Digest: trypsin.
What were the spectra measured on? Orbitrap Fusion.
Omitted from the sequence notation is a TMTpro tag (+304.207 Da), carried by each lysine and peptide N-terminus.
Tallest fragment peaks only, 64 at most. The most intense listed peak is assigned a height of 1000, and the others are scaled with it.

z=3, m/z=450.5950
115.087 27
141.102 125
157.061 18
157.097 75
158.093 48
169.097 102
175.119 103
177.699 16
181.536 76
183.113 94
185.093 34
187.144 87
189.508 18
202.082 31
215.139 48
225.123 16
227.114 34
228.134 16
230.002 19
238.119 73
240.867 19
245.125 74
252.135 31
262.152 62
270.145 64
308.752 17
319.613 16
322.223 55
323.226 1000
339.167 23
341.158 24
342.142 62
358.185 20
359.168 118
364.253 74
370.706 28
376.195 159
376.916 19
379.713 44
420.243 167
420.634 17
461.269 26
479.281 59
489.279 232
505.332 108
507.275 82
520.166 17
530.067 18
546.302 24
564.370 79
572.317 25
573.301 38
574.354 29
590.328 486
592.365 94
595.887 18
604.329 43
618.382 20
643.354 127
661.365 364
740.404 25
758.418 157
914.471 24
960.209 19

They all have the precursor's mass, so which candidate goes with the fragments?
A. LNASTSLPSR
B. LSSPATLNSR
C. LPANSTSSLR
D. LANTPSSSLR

The answer is B, LSSPATLNSR.

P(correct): 0.99
Fragment ions: [(175.119, "y1"), (262.152, "y2"), (376.195, "y3"), (489.279, "y4"), (590.328, "y5"), (661.365, "y6"), (758.418, "y7"), (379.713, "y7 2+"), (505.332, "b2"), (592.365, "b3"), (158.093, "y1-NH3"), (245.125, "y2-NH3"), (358.185, "y3-H2O"), (359.168, "y3-NH3"), (572.317, "y5-H2O"), (573.301, "y5-NH3"), (643.354, "y6-H2O"), (740.404, "y7-H2O"), (370.706, "y7-H2O 2+"), (914.471, "y9-H2O"), (574.354, "b3-H2O"), (564.370, "a3"), (141.102, "int. PA-CO"), (157.097, "int. SP-CO"), (169.097, "int. PA"), (185.093, "int. SP"), (187.144, "int. TL-CO"), (202.082, "int. NS"), (215.139, "int. TL"), (228.134, "int. LN"), (252.135, "int. PAT-H2O"), (270.145, "int. PAT")]